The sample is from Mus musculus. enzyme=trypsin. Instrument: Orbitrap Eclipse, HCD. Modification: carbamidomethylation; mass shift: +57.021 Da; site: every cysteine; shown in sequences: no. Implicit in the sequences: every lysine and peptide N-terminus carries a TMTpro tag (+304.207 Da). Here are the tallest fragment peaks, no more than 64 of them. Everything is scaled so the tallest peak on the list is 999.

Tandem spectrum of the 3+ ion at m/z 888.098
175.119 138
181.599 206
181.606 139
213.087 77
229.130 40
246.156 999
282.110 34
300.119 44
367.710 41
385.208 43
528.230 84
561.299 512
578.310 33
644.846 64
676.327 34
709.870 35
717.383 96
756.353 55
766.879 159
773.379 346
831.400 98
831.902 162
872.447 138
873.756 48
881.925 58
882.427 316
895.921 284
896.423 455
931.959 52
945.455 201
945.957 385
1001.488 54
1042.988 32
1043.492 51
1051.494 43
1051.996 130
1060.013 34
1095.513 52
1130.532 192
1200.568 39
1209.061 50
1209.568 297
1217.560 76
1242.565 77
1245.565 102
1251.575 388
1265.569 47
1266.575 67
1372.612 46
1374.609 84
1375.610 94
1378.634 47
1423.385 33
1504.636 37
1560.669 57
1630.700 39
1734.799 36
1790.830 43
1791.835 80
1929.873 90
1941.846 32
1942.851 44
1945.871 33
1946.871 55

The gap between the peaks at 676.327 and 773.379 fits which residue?
The gap comes to 97.052. The residue that fits is proline (P), residue mass 97.053.

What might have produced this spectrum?
SGERPVTAGEEDEEVPDSIDAR
Match confidence: very high, 99%
Alternatives: none in contention

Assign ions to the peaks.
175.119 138 y1
181.599 206 unassigned
181.606 139 unassigned
213.087 77 int(PD)
229.130 40 y2-NH3
246.156 999 y2
282.110 34 int(PDS-H2O)
300.119 44 int(PDS)
367.710 41 b4++
385.208 43 unassigned
528.230 84 int(PDSID)
561.299 512 y5
578.310 33 b3
644.846 64 b10++
676.327 34 y6
709.870 35 unassigned
717.383 96 b4-NH3
756.353 55 y7-NH3
766.879 159 b12++
773.379 346 y7
831.400 98 b13++
831.902 162 b13++ iso1
872.447 138 y8
873.756 48 unassigned
881.925 58 unassigned
882.427 316 p-NH3+++
895.921 284 b14++
896.423 455 b14++ iso1
931.959 52 unassigned
945.455 201 b15++
945.957 385 b15++ iso1
1001.488 54 y9
1042.988 32 y19++
1043.492 51 y19++ iso1
1051.494 43 b17++
1051.996 130 unassigned
1060.013 34 unassigned
1095.513 52 unassigned
1130.532 192 y10
1200.568 39 unassigned
1209.061 50 b20++
1209.568 297 unassigned
1217.560 76 unassigned
1242.565 77 unassigned
1245.565 102 y11
1251.575 388 unassigned
1265.569 47 unassigned
1266.575 67 unassigned
1372.612 46 unassigned
1374.609 84 y12
1375.610 94 y12 iso1
1378.634 47 unassigned
1423.385 33 unassigned
1504.636 37 unassigned
1560.669 57 y14
1630.700 39 unassigned
1734.799 36 unassigned
1790.830 43 b14
1791.835 80 b14 iso1
1929.873 90 unassigned
1941.846 32 unassigned
1942.851 44 unassigned
1945.871 33 unassigned
1946.871 55 unassigned